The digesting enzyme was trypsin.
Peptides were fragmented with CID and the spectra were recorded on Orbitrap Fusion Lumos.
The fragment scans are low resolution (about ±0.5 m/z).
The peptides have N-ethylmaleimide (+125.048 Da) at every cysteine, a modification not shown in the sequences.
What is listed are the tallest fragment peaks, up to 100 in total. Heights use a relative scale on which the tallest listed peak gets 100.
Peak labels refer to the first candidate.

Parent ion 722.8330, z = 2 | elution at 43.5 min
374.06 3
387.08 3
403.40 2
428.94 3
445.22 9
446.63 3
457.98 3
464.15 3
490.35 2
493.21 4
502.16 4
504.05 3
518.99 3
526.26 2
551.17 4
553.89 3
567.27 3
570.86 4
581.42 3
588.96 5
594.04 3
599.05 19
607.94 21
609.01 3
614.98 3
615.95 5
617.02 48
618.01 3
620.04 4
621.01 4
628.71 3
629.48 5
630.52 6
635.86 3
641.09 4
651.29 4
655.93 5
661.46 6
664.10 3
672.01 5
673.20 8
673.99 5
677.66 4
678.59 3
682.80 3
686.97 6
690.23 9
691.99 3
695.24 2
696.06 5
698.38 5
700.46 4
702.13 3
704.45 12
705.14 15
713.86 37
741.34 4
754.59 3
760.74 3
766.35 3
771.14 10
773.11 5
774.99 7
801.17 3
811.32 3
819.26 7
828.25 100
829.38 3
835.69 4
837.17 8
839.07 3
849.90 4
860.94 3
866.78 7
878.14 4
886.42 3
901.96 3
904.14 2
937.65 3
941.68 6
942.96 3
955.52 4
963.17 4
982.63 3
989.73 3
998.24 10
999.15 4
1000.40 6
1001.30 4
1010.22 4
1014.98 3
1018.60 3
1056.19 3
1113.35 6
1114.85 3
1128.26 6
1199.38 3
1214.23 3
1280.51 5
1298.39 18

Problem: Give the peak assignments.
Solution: y4 = 445.22 | y6 = 771.14 | y7 = 828.25 | y9 = 998.24 | y10 = 1113.35 | b5 = 504.05 | b6 = 617.02 | b8 = 837.17 | b10 = 1128.26 | b11 = 1199.38 | b12 = 1298.39 | b4-H2O = 428.94 | b6-H2O = 599.05 | y5 or y11++ = 607.94 | prec-H2O++ = 713.86 | b6 isotope = 618.01 | y7 isotope = 829.38 | y9 isotope = 999.15

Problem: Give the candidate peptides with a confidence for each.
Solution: DDTDGIGYYQAVK
Assignment confidence: confident, 99%

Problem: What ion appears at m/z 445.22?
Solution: m/z 445.22 is identified as y4, representing the last 4 residues (QAVK), charge 1+.